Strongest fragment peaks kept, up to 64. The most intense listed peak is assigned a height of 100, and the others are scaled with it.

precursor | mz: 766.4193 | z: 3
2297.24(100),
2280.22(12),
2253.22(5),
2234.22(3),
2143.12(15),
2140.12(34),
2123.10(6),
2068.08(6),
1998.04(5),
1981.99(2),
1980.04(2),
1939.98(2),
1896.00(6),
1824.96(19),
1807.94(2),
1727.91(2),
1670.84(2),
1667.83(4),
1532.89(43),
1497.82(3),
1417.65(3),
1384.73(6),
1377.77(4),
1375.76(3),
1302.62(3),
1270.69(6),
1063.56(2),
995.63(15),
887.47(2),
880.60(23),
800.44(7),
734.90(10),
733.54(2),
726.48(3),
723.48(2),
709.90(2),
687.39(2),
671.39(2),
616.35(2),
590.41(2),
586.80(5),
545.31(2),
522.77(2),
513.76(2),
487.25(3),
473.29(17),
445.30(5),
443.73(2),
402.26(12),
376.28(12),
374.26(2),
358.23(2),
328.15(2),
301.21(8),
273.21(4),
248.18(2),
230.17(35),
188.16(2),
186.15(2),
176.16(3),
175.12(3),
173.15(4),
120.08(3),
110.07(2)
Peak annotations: 376.28 y1 +K[TMT6plex] | 733.54 y2 +K[TMT6plex] | 880.60 y3 +F | 995.63 y4 +D | 1270.69 y6 +C[Carbamidomethyl]D | 1384.73 y7 +N | 1497.82 y8 +L | 1727.91 y10 +TE | 1824.96 y11 +P | 1896.00 y12 +A | 301.21 b1 +[TMT6plex]-A | 402.26 b2 +T | 473.29 b3 +A | 671.39 b5 +PT | 800.44 b6 +E | 1302.62 b10 | 1417.65 b11 +D | 1807.94 y11-NH3 | 273.21 a1 | 374.26 a2 | 445.30 a3 | 2297.24 precursor | 328.15 internal PTE | 120.08 F immonium | 230.17 tag ion
Proposed peptides:
#1 [TMT6plex]-ATAPTELNC[Carbamidomethyl]DDFK[TMT6plex]K[TMT6plex] [very strong]
Chemical formula: C92[13C]12H168N21[15N]3O31S | Theoretical neutral mass: 2296.2342 Da | Cleavages seen: 12 of 13 | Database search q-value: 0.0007 | Source protein: Serine protease inhibitor Kazal-type 5 (SPINK5, Q9NQ38) | Protein positions: 89-102 | Order not shown by the fragments: C9-D10

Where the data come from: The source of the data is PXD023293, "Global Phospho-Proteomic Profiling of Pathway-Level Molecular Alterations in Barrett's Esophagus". Species sampled: Homo sapiens. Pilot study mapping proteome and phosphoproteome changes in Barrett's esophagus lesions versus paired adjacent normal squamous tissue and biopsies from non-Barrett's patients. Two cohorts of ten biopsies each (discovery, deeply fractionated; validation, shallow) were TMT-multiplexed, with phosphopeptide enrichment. Sample details: material: esophageal biopsy; multiplexed: Barrett's esophagus, paired adjacent normal and non-Barrett's control biopsies. The digesting enzyme was trypsin. Acquisition was done on Q Exactive HF-X. Fragment m/z values are singly charged equivalents where a charge could be assigned, and as recorded otherwise.